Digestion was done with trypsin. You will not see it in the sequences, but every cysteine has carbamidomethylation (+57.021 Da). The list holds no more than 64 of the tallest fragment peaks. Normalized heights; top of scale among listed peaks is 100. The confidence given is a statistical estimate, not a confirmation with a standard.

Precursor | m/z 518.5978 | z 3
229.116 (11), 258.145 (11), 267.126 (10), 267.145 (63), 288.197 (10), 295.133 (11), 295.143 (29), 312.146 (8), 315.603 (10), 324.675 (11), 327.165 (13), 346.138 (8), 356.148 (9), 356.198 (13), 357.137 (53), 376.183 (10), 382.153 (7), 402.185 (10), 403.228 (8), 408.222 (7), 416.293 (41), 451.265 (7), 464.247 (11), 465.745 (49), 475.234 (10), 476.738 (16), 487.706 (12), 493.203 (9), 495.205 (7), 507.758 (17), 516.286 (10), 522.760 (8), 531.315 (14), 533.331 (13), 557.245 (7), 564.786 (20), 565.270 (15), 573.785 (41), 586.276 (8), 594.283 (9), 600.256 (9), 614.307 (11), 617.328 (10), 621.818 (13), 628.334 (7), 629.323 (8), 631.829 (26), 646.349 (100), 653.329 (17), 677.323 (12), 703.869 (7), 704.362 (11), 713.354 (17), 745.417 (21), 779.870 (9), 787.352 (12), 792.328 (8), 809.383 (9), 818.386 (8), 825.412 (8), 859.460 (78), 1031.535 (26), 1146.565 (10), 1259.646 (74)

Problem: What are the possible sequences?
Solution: FFIDTANVDDIRK
Match probability: 99%
Runners-up: none

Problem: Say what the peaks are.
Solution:
  646.349 y5+
  859.460 y7+
  1259.646 y11+
  267.145 a2+
  465.745 y8++
  573.785 y10++
  416.293 y3+
  295.143 b2+
  1031.535 y9+
  745.417 y6+
  564.786 y10-H2O++
  507.758 y9-NH3++
  565.270 y10-NH3++
  531.315 y4+
  621.818 y11-NH3++
  677.323 b6-H2O+
  704.362 b12++
  229.116 int. ID
  1146.565 y10+
  376.183 int. FID
  516.286 y9++
  809.383 b7+
  629.323 y5-NH3+
  408.222 b3+
  628.334 y5-H2O+
  703.869 y12++

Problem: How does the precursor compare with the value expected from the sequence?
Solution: Theoretical m/z = 518.6035, thus error = -10.9 ppm.

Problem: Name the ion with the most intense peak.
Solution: The ion observed at m/z 646.349 is y5+. It represents the last 5 residues (DDIRK), charge 1+.

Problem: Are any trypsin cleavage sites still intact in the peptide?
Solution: 1 altogether: after R12.

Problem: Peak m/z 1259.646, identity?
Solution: The peak at m/z 1259.646 is y11+: the last 11 residues (IDTANVDDIRK), charge 1+.